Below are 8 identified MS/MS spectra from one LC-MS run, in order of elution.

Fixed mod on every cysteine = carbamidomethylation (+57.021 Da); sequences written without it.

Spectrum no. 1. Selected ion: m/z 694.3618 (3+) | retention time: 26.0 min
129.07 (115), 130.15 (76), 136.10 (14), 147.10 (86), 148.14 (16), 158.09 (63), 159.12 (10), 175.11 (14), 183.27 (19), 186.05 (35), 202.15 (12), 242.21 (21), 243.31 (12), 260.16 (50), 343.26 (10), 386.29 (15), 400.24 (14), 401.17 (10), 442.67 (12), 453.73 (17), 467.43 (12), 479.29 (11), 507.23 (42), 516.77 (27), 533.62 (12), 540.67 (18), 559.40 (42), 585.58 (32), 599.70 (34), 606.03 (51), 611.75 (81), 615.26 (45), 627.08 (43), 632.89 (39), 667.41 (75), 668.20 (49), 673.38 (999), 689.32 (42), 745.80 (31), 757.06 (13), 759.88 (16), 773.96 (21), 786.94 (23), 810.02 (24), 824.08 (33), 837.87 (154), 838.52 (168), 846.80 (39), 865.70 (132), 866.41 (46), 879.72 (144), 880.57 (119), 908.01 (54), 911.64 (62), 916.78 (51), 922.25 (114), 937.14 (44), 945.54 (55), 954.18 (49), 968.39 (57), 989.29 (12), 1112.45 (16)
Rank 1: NAPLTRPRPGHADYAGM[+15.9949]LK
Chance of being right: 90%
Assigned peaks: 147.10 y(1), 260.16 y(2), 186.05 b(2), 773.96 b(14)^2, 837.87 b(16)^2, 911.64 b(17)^2, 129.07 y(1)-H2O, 242.21 y(2)-H2O, 866.41 y(8)-H2O, 158.09 a(2)

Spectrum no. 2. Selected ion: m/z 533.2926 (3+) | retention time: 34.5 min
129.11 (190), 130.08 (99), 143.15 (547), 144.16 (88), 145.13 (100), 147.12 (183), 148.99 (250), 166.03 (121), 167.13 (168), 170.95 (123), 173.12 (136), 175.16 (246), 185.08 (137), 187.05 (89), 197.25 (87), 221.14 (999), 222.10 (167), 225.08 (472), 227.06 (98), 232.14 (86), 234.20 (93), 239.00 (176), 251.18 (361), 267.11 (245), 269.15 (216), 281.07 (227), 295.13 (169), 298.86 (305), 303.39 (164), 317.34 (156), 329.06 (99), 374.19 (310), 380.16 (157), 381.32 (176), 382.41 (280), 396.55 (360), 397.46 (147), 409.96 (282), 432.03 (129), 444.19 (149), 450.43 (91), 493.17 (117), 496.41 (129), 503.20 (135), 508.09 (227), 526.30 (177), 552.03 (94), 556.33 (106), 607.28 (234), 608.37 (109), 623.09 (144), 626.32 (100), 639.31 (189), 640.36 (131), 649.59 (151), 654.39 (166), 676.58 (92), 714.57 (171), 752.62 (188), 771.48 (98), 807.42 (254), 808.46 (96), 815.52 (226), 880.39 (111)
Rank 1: GIMHGHGGVLIEHLK
Chance of being right: 99%
Assigned peaks: 147.12 y(1), 526.30 y(4), 639.31 y(5), 752.62 y(6), 552.03 y(10)^2, 714.57 y(13)^2, 317.34 b(6)^2, 374.19 b(8)^2, 129.11 y(1)-H2O, 143.15 a(2)

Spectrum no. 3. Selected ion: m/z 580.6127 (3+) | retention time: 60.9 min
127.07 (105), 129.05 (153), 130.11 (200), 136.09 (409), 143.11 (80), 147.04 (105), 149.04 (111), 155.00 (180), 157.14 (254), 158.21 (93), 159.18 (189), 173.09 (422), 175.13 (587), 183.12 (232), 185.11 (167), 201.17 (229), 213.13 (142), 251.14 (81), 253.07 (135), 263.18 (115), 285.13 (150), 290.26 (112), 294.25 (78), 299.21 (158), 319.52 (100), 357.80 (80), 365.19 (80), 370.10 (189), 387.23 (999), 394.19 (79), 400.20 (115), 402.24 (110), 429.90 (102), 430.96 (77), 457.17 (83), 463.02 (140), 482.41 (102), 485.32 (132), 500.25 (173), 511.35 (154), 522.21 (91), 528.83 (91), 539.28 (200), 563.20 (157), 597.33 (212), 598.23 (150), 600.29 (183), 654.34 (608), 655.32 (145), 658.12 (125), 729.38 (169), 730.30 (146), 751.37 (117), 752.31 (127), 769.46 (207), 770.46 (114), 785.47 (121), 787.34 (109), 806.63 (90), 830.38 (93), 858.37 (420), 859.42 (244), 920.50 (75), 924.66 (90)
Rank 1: SLFHDEEIDGPLPDR
Chance of being right: 99%
Assigned peaks: 175.13 y(1), 387.23 y(3), 500.25 y(4), 597.33 y(5), 299.21 y(5)^2, 654.34 y(6), 769.46 y(7), 201.17 b(2), 485.32 b(4), 600.29 b(5), 729.38 b(6), 365.19 b(6)^2, 858.37 b(7), 429.90 b(7)^2, 157.14 y(1)-H2O, 183.12 b(2)-H2O, 173.09 a(2), 655.32 y(6) isotope, 859.42 b(7) isotope

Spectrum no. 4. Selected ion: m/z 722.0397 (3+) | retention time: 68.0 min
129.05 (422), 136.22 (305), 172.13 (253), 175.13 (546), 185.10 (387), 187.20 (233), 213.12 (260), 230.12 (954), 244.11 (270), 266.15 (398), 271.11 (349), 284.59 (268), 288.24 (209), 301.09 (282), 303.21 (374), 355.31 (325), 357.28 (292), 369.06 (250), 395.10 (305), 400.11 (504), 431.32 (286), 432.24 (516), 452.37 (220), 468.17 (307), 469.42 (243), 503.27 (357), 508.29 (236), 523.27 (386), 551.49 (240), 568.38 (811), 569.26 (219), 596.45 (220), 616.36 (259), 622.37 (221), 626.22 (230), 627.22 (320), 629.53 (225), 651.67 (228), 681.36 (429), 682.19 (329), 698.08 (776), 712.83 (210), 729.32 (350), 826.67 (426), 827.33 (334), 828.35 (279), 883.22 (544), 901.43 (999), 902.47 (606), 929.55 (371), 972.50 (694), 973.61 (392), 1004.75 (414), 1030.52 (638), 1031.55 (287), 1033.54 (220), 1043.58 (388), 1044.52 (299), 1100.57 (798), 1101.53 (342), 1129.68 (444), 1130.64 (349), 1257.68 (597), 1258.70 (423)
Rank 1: VGNELAWHQVTTFLHQQR
Chance of being right: 99%
Assigned peaks: 175.13 y(1), 303.21 y(2), 431.32 y(3), 568.38 y(4), 284.59 y(4)^2, 681.36 y(5), 929.55 y(7), 1030.52 y(8), 1129.68 y(9), 1257.68 y(10), 629.53 y(10)^2, 698.08 y(11)^2, 826.67 y(13)^2, 551.49 y(13)^3, 883.22 y(14)^2, 1004.75 y(16)^2, 271.11 b(3), 400.11 b(4), 129.05 a(2), 569.26 y(4) isotope, 1031.55 y(8) isotope, 1130.64 y(9) isotope, 1258.70 y(10) isotope

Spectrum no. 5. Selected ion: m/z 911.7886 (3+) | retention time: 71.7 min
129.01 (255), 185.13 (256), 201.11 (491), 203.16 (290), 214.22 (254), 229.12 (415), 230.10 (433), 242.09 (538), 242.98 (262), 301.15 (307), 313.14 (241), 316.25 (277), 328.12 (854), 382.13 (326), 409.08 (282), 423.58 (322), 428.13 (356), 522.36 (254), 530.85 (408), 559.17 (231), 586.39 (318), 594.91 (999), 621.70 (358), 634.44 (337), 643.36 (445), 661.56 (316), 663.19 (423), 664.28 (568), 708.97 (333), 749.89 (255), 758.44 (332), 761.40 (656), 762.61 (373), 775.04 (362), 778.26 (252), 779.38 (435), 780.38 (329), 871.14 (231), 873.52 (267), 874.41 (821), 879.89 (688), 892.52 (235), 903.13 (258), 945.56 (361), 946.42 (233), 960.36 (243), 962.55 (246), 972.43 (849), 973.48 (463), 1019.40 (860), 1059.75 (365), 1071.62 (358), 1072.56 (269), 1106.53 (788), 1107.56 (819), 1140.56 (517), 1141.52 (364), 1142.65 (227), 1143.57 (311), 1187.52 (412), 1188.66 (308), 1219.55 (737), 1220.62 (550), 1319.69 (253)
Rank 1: VDGHPVGVIANQPMVLSGAIDNEASDK
Chance of being right: 90%
Assigned peaks: 663.19 y(6), 778.26 y(7), 962.55 y(9), 1019.40 y(10), 1106.53 y(11), 1219.55 y(12), 409.08 b(4), 761.40 b(8), 874.41 b(9), 945.56 b(10), 1187.52 b(12), 129.01 y(1)-H2O, 946.42 b(10) isotope, 1188.66 b(12) isotope, 1220.62 y(12) isotope

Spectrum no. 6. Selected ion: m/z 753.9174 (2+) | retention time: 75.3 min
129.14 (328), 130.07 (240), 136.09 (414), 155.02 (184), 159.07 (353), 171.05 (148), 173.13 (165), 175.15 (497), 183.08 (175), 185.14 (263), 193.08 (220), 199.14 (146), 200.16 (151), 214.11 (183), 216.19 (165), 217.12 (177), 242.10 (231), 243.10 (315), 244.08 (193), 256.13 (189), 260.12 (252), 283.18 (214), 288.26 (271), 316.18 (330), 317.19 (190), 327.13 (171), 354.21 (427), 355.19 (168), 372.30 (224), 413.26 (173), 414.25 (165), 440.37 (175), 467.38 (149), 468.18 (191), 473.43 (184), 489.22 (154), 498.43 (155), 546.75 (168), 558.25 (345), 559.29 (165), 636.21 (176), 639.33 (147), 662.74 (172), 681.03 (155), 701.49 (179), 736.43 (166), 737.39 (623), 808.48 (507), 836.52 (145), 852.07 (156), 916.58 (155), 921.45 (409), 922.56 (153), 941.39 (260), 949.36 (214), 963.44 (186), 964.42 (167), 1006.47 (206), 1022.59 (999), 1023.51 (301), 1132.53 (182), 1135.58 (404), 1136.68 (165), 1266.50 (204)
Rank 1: AGATAITLATFSQVR
Chance of being right: 99%
Assigned peaks: 175.15 y(1), 489.22 y(4), 737.39 y(6), 808.48 y(7), 921.45 y(8), 1022.59 y(9), 1135.58 y(10), 129.14 b(2), 200.16 b(3), 372.30 b(5), 256.13 y(2)-H2O, 283.18 b(4)-H2O, 354.21 b(5)-H2O, 467.38 b(6)-H2O, 922.56 y(8) isotope, 1023.51 y(9) isotope, 1136.68 y(10) isotope

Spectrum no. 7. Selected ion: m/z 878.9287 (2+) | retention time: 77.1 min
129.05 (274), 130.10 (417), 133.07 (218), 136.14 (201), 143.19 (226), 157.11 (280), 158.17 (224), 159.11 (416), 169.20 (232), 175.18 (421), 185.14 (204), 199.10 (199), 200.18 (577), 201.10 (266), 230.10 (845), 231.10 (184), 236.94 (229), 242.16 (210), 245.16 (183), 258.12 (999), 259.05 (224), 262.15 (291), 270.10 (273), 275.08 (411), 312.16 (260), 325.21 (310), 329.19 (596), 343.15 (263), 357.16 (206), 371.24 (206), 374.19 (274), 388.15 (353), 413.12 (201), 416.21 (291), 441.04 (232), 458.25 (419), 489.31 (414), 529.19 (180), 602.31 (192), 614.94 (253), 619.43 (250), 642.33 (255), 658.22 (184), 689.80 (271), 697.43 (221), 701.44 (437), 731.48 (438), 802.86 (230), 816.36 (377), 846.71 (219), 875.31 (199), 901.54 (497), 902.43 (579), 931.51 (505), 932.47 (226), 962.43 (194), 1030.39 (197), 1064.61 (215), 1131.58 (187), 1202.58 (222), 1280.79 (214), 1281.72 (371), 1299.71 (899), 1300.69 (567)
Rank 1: WAAEPATVDDVLDAQR
Chance of being right: 99%
Assigned peaks: 175.18 y(1), 374.19 y(3), 489.31 y(4), 602.31 y(5), 701.44 y(6), 816.36 y(7), 931.51 y(8), 1131.58 y(10), 1202.58 y(11), 1299.71 y(12), 258.12 b(2), 329.19 b(3), 458.25 b(4), 157.11 y(1)-H2O, 357.16 y(3)-NH3, 230.10 a(2), 932.47 y(8) isotope, 1300.69 y(12) isotope

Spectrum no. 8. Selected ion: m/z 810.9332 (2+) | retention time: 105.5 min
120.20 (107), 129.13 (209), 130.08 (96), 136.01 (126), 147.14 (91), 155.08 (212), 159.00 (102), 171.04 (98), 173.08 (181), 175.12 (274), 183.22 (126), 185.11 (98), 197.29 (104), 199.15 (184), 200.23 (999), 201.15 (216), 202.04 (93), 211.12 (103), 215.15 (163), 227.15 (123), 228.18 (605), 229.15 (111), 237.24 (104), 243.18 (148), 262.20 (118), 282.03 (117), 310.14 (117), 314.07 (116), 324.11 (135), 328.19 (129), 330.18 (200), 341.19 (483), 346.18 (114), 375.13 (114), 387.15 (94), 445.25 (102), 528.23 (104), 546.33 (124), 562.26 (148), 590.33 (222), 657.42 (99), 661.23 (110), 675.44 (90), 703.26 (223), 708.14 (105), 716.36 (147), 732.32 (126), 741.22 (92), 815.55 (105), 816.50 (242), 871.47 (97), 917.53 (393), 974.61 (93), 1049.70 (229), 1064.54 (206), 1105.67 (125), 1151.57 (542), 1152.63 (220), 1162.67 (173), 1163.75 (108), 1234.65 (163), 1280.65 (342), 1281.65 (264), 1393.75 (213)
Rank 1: ESEILSFVVAGLSNR
Chance of being right: 90%
Assigned peaks: 175.12 y(1), 546.33 y(5), 716.36 y(7), 815.55 y(8), 1049.70 y(10), 1162.67 y(11), 346.18 b(3), 528.23 y(5)-H2O, 199.15 b(2)-H2O, 328.19 b(3)-H2O, 120.20 Imm-F, 1163.75 y(11) isotope

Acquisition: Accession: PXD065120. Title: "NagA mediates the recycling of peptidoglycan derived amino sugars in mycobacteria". The sample was taken from Mycolicibacterium smegmatis. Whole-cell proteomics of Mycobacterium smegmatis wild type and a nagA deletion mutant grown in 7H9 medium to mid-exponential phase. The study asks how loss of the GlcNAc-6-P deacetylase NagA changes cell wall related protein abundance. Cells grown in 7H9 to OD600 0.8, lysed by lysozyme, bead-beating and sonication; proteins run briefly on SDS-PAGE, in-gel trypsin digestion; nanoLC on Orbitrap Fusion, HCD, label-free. Sample details: material: whole cells; medium: Middlebrook 7H9; time: mid-exponential phase (OD600 0.8); genotype: nagA deletion mutant. The sample was digested using trypsin. Spectrometer: Orbitrap Fusion. Fragment tolerance: 0.5 m/z.